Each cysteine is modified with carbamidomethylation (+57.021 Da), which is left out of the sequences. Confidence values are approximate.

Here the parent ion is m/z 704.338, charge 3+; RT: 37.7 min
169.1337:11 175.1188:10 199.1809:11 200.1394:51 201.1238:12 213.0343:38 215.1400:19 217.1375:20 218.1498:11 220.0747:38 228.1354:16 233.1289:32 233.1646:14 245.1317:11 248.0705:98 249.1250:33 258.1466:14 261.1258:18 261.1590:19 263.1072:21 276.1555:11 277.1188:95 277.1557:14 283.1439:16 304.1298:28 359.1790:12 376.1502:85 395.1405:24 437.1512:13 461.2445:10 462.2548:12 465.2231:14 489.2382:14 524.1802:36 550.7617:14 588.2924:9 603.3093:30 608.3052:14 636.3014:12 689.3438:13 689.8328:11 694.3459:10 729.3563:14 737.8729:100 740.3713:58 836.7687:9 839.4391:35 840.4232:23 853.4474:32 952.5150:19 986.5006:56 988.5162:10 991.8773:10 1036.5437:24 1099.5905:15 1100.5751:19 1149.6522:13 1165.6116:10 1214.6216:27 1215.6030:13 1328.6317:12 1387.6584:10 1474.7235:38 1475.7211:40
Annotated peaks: 276.1555 = y2, 603.3093 = y5, 740.3713 = y6, 839.4391 = y7, 986.5006 = y8, 1099.5905 = y9, 1214.6216 = y10, 689.3438 = y11^2, 1474.7235 = y12, 737.8729 = y12^2, 248.0705 = b2, 395.1405 = b3, 524.1802 = b4, 258.1466 = y2-18, 729.3563 = y12-17^2, 220.0747 = a2, 376.1502 = PYD internal, 437.1512 = CFE internal, 465.2231 = VHNN internal, 489.2382 = IPYD internal, 636.3014 = PYDIF internal, 1475.7211 = y12 iso1
First choice: SCFEIPYDIFVHNNVEK - confident, 99%
Mods: only the fixed ones; Molecular formula: C96H139N23O29S; Explained intensity: 50%; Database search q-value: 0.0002; Measured neutral mass: 2109.992 Da; Order taken from the database: S1-C2, N13-V15, E16-K17

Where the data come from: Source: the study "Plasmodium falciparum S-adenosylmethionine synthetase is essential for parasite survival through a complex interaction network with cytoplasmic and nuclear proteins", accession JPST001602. Recorded for this sample: organism: Plasmodium falciparum; strain: NF54; extract: streptavidin pull-down of biotinylated proteins; method: nanoLC-MS/MS Orbitrap Exploris 480 DDA positive mode. Protease for the digest: trypsin. Fragmentation used: HCD.